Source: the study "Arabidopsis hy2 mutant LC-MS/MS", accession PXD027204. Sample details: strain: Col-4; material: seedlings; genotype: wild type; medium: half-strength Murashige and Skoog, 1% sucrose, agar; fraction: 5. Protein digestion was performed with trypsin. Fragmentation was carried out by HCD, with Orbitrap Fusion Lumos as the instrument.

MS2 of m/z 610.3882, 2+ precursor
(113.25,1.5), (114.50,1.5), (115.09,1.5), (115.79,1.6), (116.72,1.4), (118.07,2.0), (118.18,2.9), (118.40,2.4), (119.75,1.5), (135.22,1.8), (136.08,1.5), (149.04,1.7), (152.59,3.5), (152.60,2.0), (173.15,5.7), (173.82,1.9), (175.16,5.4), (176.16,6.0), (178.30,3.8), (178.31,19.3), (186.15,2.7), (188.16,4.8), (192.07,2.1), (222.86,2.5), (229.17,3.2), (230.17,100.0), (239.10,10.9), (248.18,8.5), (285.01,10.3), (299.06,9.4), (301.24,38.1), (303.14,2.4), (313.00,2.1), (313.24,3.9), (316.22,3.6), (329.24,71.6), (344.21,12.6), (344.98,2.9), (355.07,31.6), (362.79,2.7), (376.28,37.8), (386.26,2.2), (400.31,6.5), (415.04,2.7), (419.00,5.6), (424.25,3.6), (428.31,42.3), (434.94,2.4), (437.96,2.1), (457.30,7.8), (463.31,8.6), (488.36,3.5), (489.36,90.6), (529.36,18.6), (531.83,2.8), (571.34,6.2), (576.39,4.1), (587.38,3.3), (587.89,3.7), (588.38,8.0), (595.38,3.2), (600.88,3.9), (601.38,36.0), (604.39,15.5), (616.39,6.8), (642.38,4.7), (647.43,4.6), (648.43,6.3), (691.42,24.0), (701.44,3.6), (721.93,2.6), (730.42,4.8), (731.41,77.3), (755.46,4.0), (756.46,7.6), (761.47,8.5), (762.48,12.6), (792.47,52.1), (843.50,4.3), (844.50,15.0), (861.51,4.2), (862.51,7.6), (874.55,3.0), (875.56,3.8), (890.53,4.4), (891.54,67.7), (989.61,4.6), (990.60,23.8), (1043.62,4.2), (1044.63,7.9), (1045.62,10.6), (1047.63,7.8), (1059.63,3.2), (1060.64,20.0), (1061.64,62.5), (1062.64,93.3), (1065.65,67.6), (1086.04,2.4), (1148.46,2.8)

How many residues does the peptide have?
Residues: 7.

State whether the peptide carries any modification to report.
Yes. Modification list: a TMT 6/10/11-plex tag on the N-terminus and a TMT 6/10/11-plex tag on K7.

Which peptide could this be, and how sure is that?
* [TMT6plex]-VVTSDLK[TMT6plex], probability 99%

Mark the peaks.
230.17 tag ion, 301.24 a1, 329.24 b1, 376.28 y1, 400.31 a2, 428.31 b2, 489.36 y2, 529.36 b3, 601.38 precursor-H2O^2+, 604.39 y3, 616.39 b4, 691.42 y4, 731.41 b5, 792.47 y5, 844.50 b6, 891.54 y6
Probably mixed in: [TMT6plex]-NINALSK[TMT6plex], 2+, precursor 609.39. Ions: 457.30 b2, 463.31 y2, 571.34 b3, 576.39 y3, 642.38 b4, 647.43 y4, 755.46 b5, 761.47 y5, 874.55 y6